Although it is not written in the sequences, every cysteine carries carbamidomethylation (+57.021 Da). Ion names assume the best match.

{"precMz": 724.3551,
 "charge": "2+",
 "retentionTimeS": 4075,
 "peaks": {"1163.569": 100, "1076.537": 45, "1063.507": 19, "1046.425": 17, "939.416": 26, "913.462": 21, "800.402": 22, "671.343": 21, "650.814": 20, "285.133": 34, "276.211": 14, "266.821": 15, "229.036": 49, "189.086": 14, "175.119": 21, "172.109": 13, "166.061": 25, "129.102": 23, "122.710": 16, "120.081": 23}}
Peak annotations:
- y(1), 175.119
- y(5), 671.343
- y(6), 800.402
- y(7), 913.462
- y(8), 1076.537
- y(9), 1163.569
- y(10)(2+), 650.814
- b(2), 285.133
- F immonium, 120.081
Peptide call: FHSYLEGYIYR, probability 99%
Bond coverage: 7 of 10
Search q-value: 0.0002
Protein match: Rho GTPase-activating protein 39 (ARHGAP39, Q9C0H5)
Protein's organism: Homo sapiens
Measured neutral mass: 1446.696 Da
Order not shown by the fragments: G7-Y10

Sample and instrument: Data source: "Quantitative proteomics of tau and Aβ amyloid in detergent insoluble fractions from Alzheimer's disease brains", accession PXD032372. Derived from Homo sapiens. Sample conditions: material: frontal cortex; clinical group: Alzheimer's disease. Peptides were generated by digestion with trypsin. Acquired on Orbitrap Eclipse with HCD.